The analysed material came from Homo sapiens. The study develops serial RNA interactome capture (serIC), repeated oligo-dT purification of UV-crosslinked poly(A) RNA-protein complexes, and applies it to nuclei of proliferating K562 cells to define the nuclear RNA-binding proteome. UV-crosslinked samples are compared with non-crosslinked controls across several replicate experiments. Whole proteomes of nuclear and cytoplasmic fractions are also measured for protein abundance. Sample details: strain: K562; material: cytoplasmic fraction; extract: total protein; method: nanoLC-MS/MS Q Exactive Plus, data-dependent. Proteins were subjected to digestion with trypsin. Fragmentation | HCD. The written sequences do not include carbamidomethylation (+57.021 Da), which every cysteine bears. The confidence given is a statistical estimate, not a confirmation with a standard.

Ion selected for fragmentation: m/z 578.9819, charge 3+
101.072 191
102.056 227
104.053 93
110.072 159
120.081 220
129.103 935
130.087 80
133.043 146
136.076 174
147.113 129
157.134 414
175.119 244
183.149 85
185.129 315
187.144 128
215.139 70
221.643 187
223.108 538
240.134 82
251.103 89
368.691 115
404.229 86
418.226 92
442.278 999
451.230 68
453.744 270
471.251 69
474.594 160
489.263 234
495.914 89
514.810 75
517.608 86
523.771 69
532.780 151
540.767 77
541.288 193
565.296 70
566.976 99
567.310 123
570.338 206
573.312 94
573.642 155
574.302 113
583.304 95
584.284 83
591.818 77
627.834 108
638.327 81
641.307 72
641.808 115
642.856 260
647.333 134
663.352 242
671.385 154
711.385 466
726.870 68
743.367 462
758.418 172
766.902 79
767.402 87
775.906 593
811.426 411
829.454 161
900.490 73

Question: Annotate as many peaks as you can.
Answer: 101.07 -> imm. Q, 102.06 -> imm. E, 110.07 -> imm. H, 157.13 -> a2, 175.12 -> y1, 185.13 -> b2, 221.64 -> y4^2+, 368.69 -> b6^2+, 418.23 -> b7^2+, 442.28 -> y4, 451.23 -> b4, 453.74 -> b8^2+, 474.59 -> y13^3+, 489.26 -> b9^2+, 517.61 -> y14^3+, 523.77 -> b10-18^2+, 532.78 -> b10^2+, 541.29 -> y15^3+, 570.34 -> y5, 574.30 -> b11-18^2+, 583.30 -> b11^2+, 638.33 -> b12-18^2+, 642.86 -> y12^2+, 647.33 -> b12^2+, 671.39 -> y6, 711.39 -> y13^2+, 758.42 -> y7, 766.90 -> y14-18^2+, 767.40 -> y14-18^2+ iso1, 775.91 -> y14^2+, 811.43 -> y15^2+, 829.45 -> y8, 900.49 -> y9

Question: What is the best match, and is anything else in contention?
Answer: LAEHERVAASTQPLGR
Certainty: 99%